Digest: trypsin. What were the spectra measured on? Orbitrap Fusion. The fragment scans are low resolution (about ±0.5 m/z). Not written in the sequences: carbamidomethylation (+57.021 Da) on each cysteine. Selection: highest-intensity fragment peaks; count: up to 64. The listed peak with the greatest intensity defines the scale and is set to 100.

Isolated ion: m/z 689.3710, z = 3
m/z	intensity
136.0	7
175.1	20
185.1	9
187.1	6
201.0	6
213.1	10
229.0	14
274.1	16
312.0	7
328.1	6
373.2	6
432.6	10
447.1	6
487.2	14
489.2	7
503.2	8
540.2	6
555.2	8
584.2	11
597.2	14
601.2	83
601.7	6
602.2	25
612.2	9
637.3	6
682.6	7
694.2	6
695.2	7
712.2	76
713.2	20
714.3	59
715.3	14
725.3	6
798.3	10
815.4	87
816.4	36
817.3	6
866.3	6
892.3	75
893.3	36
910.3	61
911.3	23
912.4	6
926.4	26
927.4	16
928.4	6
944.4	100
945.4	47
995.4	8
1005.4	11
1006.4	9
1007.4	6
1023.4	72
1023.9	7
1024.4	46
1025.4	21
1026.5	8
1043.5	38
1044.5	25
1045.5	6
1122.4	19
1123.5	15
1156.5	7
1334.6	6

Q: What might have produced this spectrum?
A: KGTYFDPTLVETLNNVVR, 99%

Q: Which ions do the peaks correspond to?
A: {"y1": 175.1, "y2": 274.1, "y3": 373.2, "y3 2+": 187.1, "y4": 487.2, "y5": 601.2, "y6": 714.3, "y7": 815.4, "y8": 944.4, "y9": 1043.5, "y10": 1156.5, "b5": 597.2, "b6": 712.2, "b8": 910.3, "b9": 1023.4, "b10": 1122.4, "y5-NH3": 584.2, "y7-NH3": 798.3, "y8-H2O": 926.4, "b6-H2O": 694.2, "b6-NH3": 695.2, "b8-H2O": 892.3, "b9-H2O": 1005.4, "b9-H2O 2+": 503.2, "b12-H2O": 1334.6, "immonium Y": 136.0, "b6 isotope": 713.2, "y6 isotope": 715.3, "y7 isotope": 816.4, "b8-H2O isotope": 893.3, "b8 isotope": 911.3, "y8 isotope": 945.4, "y9 isotope": 1044.5, "b10 isotope": 1123.5}